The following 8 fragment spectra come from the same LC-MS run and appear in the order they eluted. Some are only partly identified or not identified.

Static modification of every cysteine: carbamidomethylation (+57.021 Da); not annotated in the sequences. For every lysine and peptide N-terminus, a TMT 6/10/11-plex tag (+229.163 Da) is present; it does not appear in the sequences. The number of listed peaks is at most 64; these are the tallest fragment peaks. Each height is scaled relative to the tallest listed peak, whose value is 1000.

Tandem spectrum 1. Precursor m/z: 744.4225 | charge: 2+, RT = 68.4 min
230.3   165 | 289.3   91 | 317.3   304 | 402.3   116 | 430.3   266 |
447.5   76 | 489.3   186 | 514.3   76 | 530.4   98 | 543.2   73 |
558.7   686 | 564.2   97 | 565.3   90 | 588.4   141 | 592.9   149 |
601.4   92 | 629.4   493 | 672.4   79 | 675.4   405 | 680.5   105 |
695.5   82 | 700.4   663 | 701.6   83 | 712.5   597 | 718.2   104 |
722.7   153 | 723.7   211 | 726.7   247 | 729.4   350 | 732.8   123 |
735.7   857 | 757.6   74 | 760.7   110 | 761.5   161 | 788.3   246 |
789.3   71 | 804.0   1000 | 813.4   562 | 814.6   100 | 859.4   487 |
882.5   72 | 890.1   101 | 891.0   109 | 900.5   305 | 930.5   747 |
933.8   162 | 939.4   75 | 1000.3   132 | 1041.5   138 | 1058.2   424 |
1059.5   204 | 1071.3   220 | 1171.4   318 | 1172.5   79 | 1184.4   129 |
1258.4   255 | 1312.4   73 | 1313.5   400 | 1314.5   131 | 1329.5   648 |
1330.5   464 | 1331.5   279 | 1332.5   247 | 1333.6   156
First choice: SLQAALSGNLER (secure)
Formula: C60[13C]4H111N18[15N]O21
Mass error: -0.1 ppm
Protein's organism: Homo sapiens
Measured neutral mass: 1486.830 Da
Identified fragments:
230.3   165 "?" | 289.3   91 "a1" | 317.3   304 "b1" | 402.3   116 "a2" | 430.3   266 "b2" |
447.5   76 "?" | 489.3   186 "?" | 514.3   76 "y4-NH3" | 530.4   98 "a3" | 543.2   73 "?" |
558.7   686 "?" | 564.2   97 "?" | 565.3   90 "?" | 588.4   141 "y5" | 592.9   149 "?" |
601.4   92 "a4" | 629.4   493 "b4" | 672.4   79 "a5" | 675.4   405 "y6" | 680.5   105 "?" |
695.5   82 "?" | 700.4   663 "b5" | 701.6   83 "?" | 712.5   597 "?" | 718.2   104 "?" |
722.7   153 "?" | 723.7   211 "?" | 726.7   247 "?" | 729.4   350 "?" | 732.8   123 "?" |
735.7   857 "prec-H2O++" | 757.6   74 "?" | 760.7   110 "?" | 761.5   161 "?" | 788.3   246 "y7" |
789.3   71 "y7 13C" | 804.0   1000 "?" | 813.4   562 "b6" | 814.6   100 "?" | 859.4   487 "y8" |
882.5   72 "b7-H2O" | 890.1   101 "?" | 891.0   109 "?" | 900.5   305 "b7" | 930.5   747 "y9" |
933.8   162 "?" | 939.4   75 "b8-H2O" | 1000.3   132 "?" | 1041.5   138 "y10-NH3" | 1058.2   424 "?" |
1059.5   204 "?" | 1071.3   220 "?" | 1171.4   318 "y11" | 1172.5   79 "y11 13C" | 1184.4   129 "?" |
1258.4   255 "?" | 1312.4   73 "?" | 1313.5   400 "b11" | 1314.5   131 "b11 13C" | 1329.5   648 "?" |
1330.5   464 "?" | 1331.5   279 "?" | 1332.5   247 "?" | 1333.6   156 "?"

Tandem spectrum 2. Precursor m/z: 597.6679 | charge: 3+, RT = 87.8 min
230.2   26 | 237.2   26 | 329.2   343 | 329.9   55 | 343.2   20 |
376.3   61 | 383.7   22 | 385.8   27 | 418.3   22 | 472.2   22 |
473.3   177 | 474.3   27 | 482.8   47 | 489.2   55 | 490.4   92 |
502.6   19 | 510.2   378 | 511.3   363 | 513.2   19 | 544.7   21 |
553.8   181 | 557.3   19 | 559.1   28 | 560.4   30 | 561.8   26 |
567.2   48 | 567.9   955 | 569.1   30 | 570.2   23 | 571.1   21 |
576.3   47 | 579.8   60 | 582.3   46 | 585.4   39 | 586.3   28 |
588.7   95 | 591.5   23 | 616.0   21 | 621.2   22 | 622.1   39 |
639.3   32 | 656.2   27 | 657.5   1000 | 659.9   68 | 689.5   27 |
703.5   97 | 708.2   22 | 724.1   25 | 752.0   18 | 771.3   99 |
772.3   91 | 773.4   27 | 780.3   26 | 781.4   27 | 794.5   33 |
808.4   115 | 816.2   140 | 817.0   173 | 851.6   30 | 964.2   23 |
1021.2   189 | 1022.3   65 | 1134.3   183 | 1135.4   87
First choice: FVCQAEGIPSPK (secure)
Formula: C75[13C]8H133N17[15N]2O22S
Mass error: +0.9 ppm
Protein's organism: Homo sapiens
Measured neutral mass: 1789.982 Da
Identified fragments:
230.2   26 "?" | 237.2   26 "?" | 329.2   343 "y4++" | 329.9   55 "?" | 343.2   20 "?" |
376.3   61 "y1" | 383.7   22 "?" | 385.8   27 "?" | 418.3   22 "?" | 472.2   22 "?" |
473.3   177 "y2" | 474.3   27 "y2 13C" | 482.8   47 "b6++" | 489.2   55 "?" | 490.4   92 "?" |
502.6   19 "?" | 510.2   378 "?" | 511.3   363 "?" | 513.2   19 "?" | 544.7   21 "?" |
553.8   181 "?" | 557.3   19 "?" | 559.1   28 "?" | 560.4   30 "y3" | 561.8   26 "?" |
567.2   48 "?" | 567.9   955 "b8++" | 569.1   30 "?" | 570.2   23 "?" | 571.1   21 "?" |
576.3   47 "?" | 579.8   60 "?" | 582.3   46 "?" | 585.4   39 "?" | 586.3   28 "?" |
588.7   95 "?" | 591.5   23 "?" | 616.0   21 "?" | 621.2   22 "?" | 622.1   39 "?" |
639.3   32 "y4-H2O" | 656.2   27 "?" | 657.5   1000 "y4" | 659.9   68 "b10++" | 689.5   27 "?" |
703.5   97 "?" | 708.2   22 "?" | 724.1   25 "?" | 752.0   18 "?" | 771.3   99 "?" |
772.3   91 "?" | 773.4   27 "?" | 780.3   26 "?" | 781.4   27 "?" | 794.5   33 "?" |
808.4   115 "?" | 816.2   140 "?" | 817.0   173 "?" | 851.6   30 "?" | 964.2   23 "?" |
1021.2   189 "?" | 1022.3   65 "?" | 1134.3   183 "?" | 1135.4   87 "?"

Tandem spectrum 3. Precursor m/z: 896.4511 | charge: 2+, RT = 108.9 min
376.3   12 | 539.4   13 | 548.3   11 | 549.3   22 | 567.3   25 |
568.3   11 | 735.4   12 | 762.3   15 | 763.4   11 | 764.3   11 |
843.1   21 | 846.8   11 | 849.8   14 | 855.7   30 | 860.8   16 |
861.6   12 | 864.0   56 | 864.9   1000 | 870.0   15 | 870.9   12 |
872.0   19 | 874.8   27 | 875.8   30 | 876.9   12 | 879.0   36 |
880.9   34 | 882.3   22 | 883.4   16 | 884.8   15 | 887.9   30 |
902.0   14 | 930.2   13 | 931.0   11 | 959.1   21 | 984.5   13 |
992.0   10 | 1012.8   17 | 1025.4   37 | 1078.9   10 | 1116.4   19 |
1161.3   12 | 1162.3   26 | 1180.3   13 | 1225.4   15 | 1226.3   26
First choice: SSYPVM[Oxidation]GFEFQVR (probable)
Formula: C79[13C]4H123N18[15N]O23S
Mass error: +0.7 ppm
Protein's organism: Homo sapiens
Measured neutral mass: 1790.888 Da
Identified fragments:
376.3   12 "?" | 539.4   13 "?" | 548.3   11 "?" | 549.3   22 "?" | 567.3   25 "b3" |
568.3   11 "b3 13C" | 735.4   12 "?" | 762.3   15 "?" | 763.4   11 "?" | 764.3   11 "?" |
843.1   21 "?" | 846.8   11 "?" | 849.8   14 "?" | 855.7   30 "?" | 860.8   16 "?" |
861.6   12 "?" | 864.0   56 "?" | 864.9   1000 "?" | 870.0   15 "?" | 870.9   12 "?" |
872.0   19 "?" | 874.8   27 "?" | 875.8   30 "?" | 876.9   12 "?" | 879.0   36 "?" |
880.9   34 "?" | 882.3   22 "?" | 883.4   16 "?" | 884.8   15 "?" | 887.9   30 "?" |
902.0   14 "?" | 930.2   13 "?" | 931.0   11 "?" | 959.1   21 "?" | 984.5   13 "?" |
992.0   10 "?" | 1012.8   17 "?" | 1025.4   37 "?" | 1078.9   10 "?" | 1116.4   19 "?" |
1161.3   12 "?" | 1162.3   26 "?" | 1180.3   13 "?" | 1225.4   15 "?" | 1226.3   26 "?"

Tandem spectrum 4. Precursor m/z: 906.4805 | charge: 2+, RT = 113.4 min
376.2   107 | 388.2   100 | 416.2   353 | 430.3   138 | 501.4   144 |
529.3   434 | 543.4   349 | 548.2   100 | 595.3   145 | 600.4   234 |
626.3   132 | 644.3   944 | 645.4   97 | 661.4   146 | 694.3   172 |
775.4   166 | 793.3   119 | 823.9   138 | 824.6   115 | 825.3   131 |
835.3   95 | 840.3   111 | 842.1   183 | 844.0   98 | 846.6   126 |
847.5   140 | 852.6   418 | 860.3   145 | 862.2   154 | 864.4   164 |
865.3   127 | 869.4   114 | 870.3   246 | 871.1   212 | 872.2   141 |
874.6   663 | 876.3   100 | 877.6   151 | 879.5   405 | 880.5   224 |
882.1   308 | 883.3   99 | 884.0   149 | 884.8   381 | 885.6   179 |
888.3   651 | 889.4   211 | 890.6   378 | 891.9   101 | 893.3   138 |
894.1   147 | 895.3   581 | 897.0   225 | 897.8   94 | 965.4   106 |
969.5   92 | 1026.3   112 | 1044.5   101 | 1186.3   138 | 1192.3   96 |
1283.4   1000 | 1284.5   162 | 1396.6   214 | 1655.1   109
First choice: GELPPELVQQMEGR (probable)
Formula: C75[13C]4H131N20[15N]O25S
Mass error: +0.8 ppm
Protein's organism: Homo sapiens
Measured neutral mass: 1810.946 Da
Identified fragments:
376.2   107 "?" | 388.2   100 "a2" | 416.2   353 "b2" | 430.3   138 "?" | 501.4   144 "a3" |
529.3   434 "b3" | 543.4   349 "?" | 548.2   100 "?" | 595.3   145 "?" | 600.4   234 "?" |
626.3   132 "b4" | 644.3   944 "?" | 645.4   97 "?" | 661.4   146 "?" | 694.3   172 "?" |
775.4   166 "?" | 793.3   119 "?" | 823.9   138 "?" | 824.6   115 "?" | 825.3   131 "?" |
835.3   95 "?" | 840.3   111 "?" | 842.1   183 "?" | 844.0   98 "?" | 846.6   126 "?" |
847.5   140 "y7" | 852.6   418 "b6" | 860.3   145 "?" | 862.2   154 "?" | 864.4   164 "?" |
865.3   127 "?" | 869.4   114 "?" | 870.3   246 "?" | 871.1   212 "?" | 872.2   141 "?" |
874.6   663 "?" | 876.3   100 "?" | 877.6   151 "?" | 879.5   405 "?" | 880.5   224 "?" |
882.1   308 "?" | 883.3   99 "?" | 884.0   149 "?" | 884.8   381 "?" | 885.6   179 "?" |
888.3   651 "?" | 889.4   211 "?" | 890.6   378 "?" | 891.9   101 "?" | 893.3   138 "?" |
894.1   147 "?" | 895.3   581 "?" | 897.0   225 "?" | 897.8   94 "?" | 965.4   106 "b7" |
969.5   92 "?" | 1026.3   112 "?" | 1044.5   101 "?" | 1186.3   138 "?" | 1192.3   96 "?" |
1283.4   1000 "y11" | 1284.5   162 "y11 13C" | 1396.6   214 "y12" | 1655.1   109 "?"

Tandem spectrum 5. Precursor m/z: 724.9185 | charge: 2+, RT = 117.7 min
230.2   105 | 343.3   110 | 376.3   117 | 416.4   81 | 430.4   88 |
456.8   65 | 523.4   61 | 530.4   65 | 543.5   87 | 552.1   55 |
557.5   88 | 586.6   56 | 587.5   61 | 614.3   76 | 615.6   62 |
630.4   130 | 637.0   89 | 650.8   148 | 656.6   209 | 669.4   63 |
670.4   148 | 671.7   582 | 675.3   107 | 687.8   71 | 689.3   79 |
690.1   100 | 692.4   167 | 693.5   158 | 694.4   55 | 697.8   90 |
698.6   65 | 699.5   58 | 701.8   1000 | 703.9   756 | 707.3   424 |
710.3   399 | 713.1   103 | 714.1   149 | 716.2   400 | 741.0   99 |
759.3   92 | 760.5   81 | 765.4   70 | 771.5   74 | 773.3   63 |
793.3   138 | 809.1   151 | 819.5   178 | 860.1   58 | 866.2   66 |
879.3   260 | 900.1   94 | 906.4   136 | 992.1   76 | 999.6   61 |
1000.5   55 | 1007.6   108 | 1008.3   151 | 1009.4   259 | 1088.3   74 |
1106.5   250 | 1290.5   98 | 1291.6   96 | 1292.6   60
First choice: LLSFVESTAPR (uncertain); or LLSFEVSTAPR (outside chance)
The order of two neighbouring residues is in doubt.
Measured neutral mass: 1447.822 Da
Identified fragments for the first candidate:
230.2   105 "?" | 343.3   110 "b1 or y3" | 376.3   117 "?" | 416.4   81 "?" | 430.4   88 "?" |
456.8   65 "?" | 523.4   61 "?" | 530.4   65 "?" | 543.5   87 "b3" | 552.1   55 "?" |
557.5   88 "?" | 586.6   56 "?" | 587.5   61 "?" | 614.3   76 "?" | 615.6   62 "?" |
630.4   130 "?" | 637.0   89 "?" | 650.8   148 "?" | 656.6   209 "?" | 669.4   63 "?" |
670.4   148 "?" | 671.7   582 "?" | 675.3   107 "?" | 687.8   71 "?" | 689.3   79 "?" |
690.1   100 "?" | 692.4   167 "?" | 693.5   158 "?" | 694.4   55 "?" | 697.8   90 "?" |
698.6   65 "?" | 699.5   58 "?" | 701.8   1000 "?" | 703.9   756 "?" | 707.3   424 "?" |
710.3   399 "?" | 713.1   103 "?" | 714.1   149 "?" | 716.2   400 "prec-H2O++" | 741.0   99 "?" |
759.3   92 "y7" | 760.5   81 "?" | 765.4   70 "?" | 771.5   74 "b5-H2O" | 773.3   63 "?" |
793.3   138 "?" | 809.1   151 "?" | 819.5   178 "?" | 860.1   58 "?" | 866.2   66 "?" |
879.3   260 "?" | 900.1   94 "?" | 906.4   136 "y8" | 992.1   76 "?" | 999.6   61 "?" |
1000.5   55 "?" | 1007.6   108 "?" | 1008.3   151 "?" | 1009.4   259 "?" | 1088.3   74 "?" |
1106.5   250 "y10 or b8" | 1290.5   98 "?" | 1291.6   96 "?" | 1292.6   60 "?"

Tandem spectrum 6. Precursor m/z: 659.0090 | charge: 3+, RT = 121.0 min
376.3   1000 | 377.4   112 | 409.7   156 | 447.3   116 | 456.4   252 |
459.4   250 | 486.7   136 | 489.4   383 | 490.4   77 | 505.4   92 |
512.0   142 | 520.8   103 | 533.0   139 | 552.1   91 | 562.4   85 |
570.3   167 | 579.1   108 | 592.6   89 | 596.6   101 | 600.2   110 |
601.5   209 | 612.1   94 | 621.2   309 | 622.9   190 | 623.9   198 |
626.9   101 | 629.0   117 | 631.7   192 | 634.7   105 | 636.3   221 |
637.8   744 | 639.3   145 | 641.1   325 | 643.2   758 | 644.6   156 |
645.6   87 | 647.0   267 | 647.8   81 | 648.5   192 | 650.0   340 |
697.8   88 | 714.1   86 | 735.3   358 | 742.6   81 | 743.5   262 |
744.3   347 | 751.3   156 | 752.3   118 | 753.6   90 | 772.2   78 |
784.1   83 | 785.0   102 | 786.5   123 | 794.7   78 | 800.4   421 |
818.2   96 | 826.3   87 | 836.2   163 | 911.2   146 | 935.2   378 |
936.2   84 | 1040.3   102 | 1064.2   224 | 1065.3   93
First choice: YGWVTVECDM[Oxidation]LK (secure)
Formula: C83[13C]8H141N17[15N]2O25S2
Mass error: +2.8 ppm
Protein's organism: Homo sapiens
Measured neutral mass: 1974.005 Da
Identified fragments:
376.3   1000 "y1 or y4++" | 377.4   112 "?" | 409.7   156 "?" | 447.3   116 "?" | 456.4   252 "?" |
459.4   250 "?" | 486.7   136 "?" | 489.4   383 "y2" | 490.4   77 "y2 13C" | 505.4   92 "?" |
512.0   142 "?" | 520.8   103 "y6++" | 533.0   139 "b7++" | 552.1   91 "?" | 562.4   85 "?" |
570.3   167 "y7++" | 579.1   108 "?" | 592.6   89 "?" | 596.6   101 "?" | 600.2   110 "?" |
601.5   209 "?" | 612.1   94 "?" | 621.2   309 "y8++" | 622.9   190 "?" | 623.9   198 "?" |
626.9   101 "?" | 629.0   117 "?" | 631.7   192 "?" | 634.7   105 "?" | 636.3   221 "y3 or b3" |
637.8   744 "?" | 639.3   145 "?" | 641.1   325 "?" | 643.2   758 "?" | 644.6   156 "?" |
645.6   87 "?" | 647.0   267 "?" | 647.8   81 "?" | 648.5   192 "?" | 650.0   340 "?" |
697.8   88 "?" | 714.1   86 "?" | 735.3   358 "b4" | 742.6   81 "?" | 743.5   262 "?" |
744.3   347 "b10++" | 751.3   156 "y4" | 752.3   118 "?" | 753.6   90 "?" | 772.2   78 "?" |
784.1   83 "?" | 785.0   102 "?" | 786.5   123 "?" | 794.7   78 "?" | 800.4   421 "b11++" |
818.2   96 "?" | 826.3   87 "?" | 836.2   163 "b5" | 911.2   146 "y5" | 935.2   378 "b6" |
936.2   84 "b6 13C" | 1040.3   102 "y6" | 1064.2   224 "?" | 1065.3   93 "?"

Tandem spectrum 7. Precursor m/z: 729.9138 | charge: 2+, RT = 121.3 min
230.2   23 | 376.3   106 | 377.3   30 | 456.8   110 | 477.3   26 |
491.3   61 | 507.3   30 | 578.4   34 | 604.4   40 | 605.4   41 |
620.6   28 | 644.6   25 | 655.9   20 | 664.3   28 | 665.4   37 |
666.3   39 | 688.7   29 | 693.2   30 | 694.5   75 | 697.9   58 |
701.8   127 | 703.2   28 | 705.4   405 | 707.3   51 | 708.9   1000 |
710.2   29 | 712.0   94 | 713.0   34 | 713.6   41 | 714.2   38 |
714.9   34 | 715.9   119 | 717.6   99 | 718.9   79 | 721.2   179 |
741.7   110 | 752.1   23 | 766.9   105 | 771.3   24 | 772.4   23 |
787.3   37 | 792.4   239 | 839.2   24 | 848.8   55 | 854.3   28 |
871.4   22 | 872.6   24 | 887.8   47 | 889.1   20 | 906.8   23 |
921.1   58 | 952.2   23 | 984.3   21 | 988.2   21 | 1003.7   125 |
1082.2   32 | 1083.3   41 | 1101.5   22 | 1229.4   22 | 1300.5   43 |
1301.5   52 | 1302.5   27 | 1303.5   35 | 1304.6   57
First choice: FNNFSLMK (probable)
Formula: C62[13C]8H109N13[15N]2O16S
Mass error: +1.6 ppm
Protein's organism: Homo sapiens
Measured neutral mass: 1457.813 Da
Identified fragments:
230.2   23 "?" | 376.3   106 "y1" | 377.3   30 "?" | 456.8   110 "?" | 477.3   26 "?" |
491.3   61 "b2" | 507.3   30 "y2" | 578.4   34 "?" | 604.4   40 "?" | 605.4   41 "b3" |
620.6   28 "?" | 644.6   25 "?" | 655.9   20 "?" | 664.3   28 "?" | 665.4   37 "?" |
666.3   39 "?" | 688.7   29 "?" | 693.2   30 "?" | 694.5   75 "?" | 697.9   58 "?" |
701.8   127 "?" | 703.2   28 "?" | 705.4   405 "?" | 707.3   51 "y4" | 708.9   1000 "?" |
710.2   29 "?" | 712.0   94 "?" | 713.0   34 "?" | 713.6   41 "?" | 714.2   38 "?" |
714.9   34 "?" | 715.9   119 "?" | 717.6   99 "?" | 718.9   79 "?" | 721.2   179 "prec-H2O++" |
741.7   110 "?" | 752.1   23 "?" | 766.9   105 "?" | 771.3   24 "?" | 772.4   23 "?" |
787.3   37 "?" | 792.4   239 "?" | 839.2   24 "?" | 848.8   55 "?" | 854.3   28 "y5" |
871.4   22 "?" | 872.6   24 "?" | 887.8   47 "?" | 889.1   20 "?" | 906.8   23 "?" |
921.1   58 "?" | 952.2   23 "?" | 984.3   21 "?" | 988.2   21 "?" | 1003.7   125 "?" |
1082.2   32 "?" | 1083.3   41 "?" | 1101.5   22 "?" | 1229.4   22 "?" | 1300.5   43 "?" |
1301.5   52 "?" | 1302.5   27 "?" | 1303.5   35 "?" | 1304.6   57 "?"

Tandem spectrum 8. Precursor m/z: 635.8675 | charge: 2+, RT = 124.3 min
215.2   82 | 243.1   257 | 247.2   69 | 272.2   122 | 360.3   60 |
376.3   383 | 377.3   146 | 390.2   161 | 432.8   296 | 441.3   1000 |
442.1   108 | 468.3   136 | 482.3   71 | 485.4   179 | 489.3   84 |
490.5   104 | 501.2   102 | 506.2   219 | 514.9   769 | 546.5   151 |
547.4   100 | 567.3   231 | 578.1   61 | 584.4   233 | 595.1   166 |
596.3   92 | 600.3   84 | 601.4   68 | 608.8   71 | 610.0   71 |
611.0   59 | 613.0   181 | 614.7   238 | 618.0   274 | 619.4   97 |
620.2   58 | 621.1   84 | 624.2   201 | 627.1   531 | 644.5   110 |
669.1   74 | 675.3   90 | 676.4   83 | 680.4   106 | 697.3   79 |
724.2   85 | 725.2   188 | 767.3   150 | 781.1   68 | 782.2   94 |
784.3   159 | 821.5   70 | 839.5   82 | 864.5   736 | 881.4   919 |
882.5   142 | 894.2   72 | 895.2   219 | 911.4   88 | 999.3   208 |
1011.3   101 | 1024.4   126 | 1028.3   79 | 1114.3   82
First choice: FLGQNVHAR (uncertain)
Measured neutral mass: 1269.720 Da
Identified fragments:
215.2   82 "?" | 243.1   257 "?" | 247.2   69 "?" | 272.2   122 "?" | 360.3   60 "?" |
376.3   383 "?" | 377.3   146 "?" | 390.2   161 "?" | 432.8   296 "?" | 441.3   1000 "?" |
442.1   108 "?" | 468.3   136 "?" | 482.3   71 "y4" | 485.4   179 "?" | 489.3   84 "?" |
490.5   104 "b2" | 501.2   102 "?" | 506.2   219 "?" | 514.9   769 "?" | 546.5   151 "?" |
547.4   100 "?" | 567.3   231 "?" | 578.1   61 "?" | 584.4   233 "?" | 595.1   166 "?" |
596.3   92 "y5" | 600.3   84 "?" | 601.4   68 "?" | 608.8   71 "?" | 610.0   71 "?" |
611.0   59 "?" | 613.0   181 "?" | 614.7   238 "?" | 618.0   274 "?" | 619.4   97 "?" |
620.2   58 "?" | 621.1   84 "?" | 624.2   201 "?" | 627.1   531 "prec-H2O++" | 644.5   110 "?" |
669.1   74 "?" | 675.3   90 "b4" | 676.4   83 "?" | 680.4   106 "?" | 697.3   79 "?" |
724.2   85 "y6" | 725.2   188 "?" | 767.3   150 "?" | 781.1   68 "?" | 782.2   94 "?" |
784.3   159 "?" | 821.5   70 "?" | 839.5   82 "?" | 864.5   736 "?" | 881.4   919 "?" |
882.5   142 "?" | 894.2   72 "?" | 895.2   219 "?" | 911.4   88 "?" | 999.3   208 "?" |
1011.3   101 "?" | 1024.4   126 "?" | 1028.3   79 "?" | 1114.3   82 "?"

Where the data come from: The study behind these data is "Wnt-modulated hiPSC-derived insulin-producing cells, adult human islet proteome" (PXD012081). Sample source (organism): Homo sapiens. Conditions of this sample: run type: fraction series; material: hiPSC-derived pancreatic endocrine cells and adult pancreatic islets (mixed in TMT pool); extract: basic pH reversed-phase peptide fraction. Protease used: trypsin. Fragmentation: CID; instrument: Orbitrap Fusion. The fragment scans are low resolution (about ±0.5 m/z).